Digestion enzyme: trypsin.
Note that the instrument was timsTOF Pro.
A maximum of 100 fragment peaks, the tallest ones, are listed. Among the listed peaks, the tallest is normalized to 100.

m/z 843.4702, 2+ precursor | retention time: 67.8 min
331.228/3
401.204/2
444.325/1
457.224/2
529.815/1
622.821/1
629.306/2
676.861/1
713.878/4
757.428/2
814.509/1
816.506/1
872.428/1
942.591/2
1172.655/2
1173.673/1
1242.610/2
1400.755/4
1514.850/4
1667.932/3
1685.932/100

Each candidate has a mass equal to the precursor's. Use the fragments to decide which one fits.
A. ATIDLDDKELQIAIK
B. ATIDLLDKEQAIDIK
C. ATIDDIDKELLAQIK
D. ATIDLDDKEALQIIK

Choice A, ATIDLDDKELQIAIK. b and y ions matched: 12 for A, 5 for B, 8 for C and 9 for D.

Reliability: 99%
Peak annotations: 1685.932 -> p, 713.878 -> b(13)^2, 1400.755 -> y(12), 331.228 -> y(3), 757.428 -> y(13)^2, 942.591 -> y(8), 629.306 -> b(6), 1242.610 -> b(11), 1172.655 -> y(10), 401.204 -> b(4), 814.509 -> y(7), 444.325 -> y(4), 872.428 -> b(8)